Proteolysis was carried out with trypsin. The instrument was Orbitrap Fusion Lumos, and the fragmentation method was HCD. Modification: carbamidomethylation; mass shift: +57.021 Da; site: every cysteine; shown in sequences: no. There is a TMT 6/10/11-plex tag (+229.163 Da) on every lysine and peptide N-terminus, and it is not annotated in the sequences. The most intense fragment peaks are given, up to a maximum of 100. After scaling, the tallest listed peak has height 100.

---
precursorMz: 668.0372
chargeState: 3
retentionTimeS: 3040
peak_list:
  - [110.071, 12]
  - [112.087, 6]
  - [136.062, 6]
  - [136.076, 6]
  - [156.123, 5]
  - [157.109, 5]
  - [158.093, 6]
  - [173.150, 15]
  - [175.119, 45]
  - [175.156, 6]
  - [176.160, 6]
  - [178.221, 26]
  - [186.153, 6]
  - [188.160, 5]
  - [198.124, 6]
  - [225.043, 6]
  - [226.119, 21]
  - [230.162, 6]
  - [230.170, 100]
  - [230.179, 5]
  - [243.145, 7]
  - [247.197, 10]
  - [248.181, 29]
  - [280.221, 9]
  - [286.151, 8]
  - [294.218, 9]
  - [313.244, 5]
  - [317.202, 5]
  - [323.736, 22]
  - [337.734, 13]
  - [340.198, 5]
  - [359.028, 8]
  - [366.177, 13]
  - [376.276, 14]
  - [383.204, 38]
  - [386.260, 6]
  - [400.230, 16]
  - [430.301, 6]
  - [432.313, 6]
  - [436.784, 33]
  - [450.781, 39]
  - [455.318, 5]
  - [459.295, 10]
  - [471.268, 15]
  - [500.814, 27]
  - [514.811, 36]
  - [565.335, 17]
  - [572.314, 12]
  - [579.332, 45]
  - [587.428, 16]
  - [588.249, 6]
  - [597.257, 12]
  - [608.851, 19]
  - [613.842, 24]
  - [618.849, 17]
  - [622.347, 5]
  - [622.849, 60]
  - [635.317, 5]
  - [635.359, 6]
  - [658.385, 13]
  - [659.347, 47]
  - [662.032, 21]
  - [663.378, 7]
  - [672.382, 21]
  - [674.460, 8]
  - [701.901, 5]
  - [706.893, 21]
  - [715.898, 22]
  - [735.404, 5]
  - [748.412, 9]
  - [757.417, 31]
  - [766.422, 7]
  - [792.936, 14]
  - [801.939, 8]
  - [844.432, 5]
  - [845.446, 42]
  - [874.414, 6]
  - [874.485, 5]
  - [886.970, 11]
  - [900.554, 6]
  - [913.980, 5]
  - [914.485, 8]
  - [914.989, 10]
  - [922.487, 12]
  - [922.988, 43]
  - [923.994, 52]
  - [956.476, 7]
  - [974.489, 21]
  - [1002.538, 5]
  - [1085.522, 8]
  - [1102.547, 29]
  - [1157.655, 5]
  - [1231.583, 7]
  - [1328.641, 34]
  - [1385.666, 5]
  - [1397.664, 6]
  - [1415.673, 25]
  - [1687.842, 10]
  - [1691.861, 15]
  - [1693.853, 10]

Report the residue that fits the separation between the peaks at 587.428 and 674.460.
gap=87.032; residue=serine (S); residue mass=87.032

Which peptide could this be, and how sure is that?
KSPEQESVSTAPQR (confidence 99%)

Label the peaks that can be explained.
230.170: cleaved tag
622.849: b7++
659.347: y6+
175.119: y1+
579.332: b6++
845.446: y8+
450.781: b4++
383.204: y3-NH3+
514.811: b5++
1328.641: y12+
757.417: b10-H2O++
1102.547: y10+
1415.673: y13+
613.842: b7-H2O++
715.898: b9++
706.893: b9-H2O++
662.032: precursor-H2O+++
672.382: b8++
226.119: internal PQ
974.489: y9+
400.230: y3+
587.428: b1+
471.268: y4+
792.936: b11-H2O++
337.734: b2++
572.314: y5+
294.218: b1++
674.460: b2+
801.939: b11++
1085.522: y10-NH3+
286.151: y2-NH3+
663.378: b8-H2O++
1231.583: y11+
956.476: y9-H2O+
766.422: b10++
900.554: b4+
158.093: y1-NH3+
112.087: imm R-NH3
386.260: b3++
1397.664: y13-H2O+
198.124: internal PQ-CO
1157.655: b6+
157.109: y1-H2O+

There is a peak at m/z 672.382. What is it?
The ion observed at m/z 672.382 is b8++. It represents the first 8 residues (KSPEQESV), charge 2+.

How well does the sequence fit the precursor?
With a calculated m/z of 668.0372, the error comes to +0.1 ppm.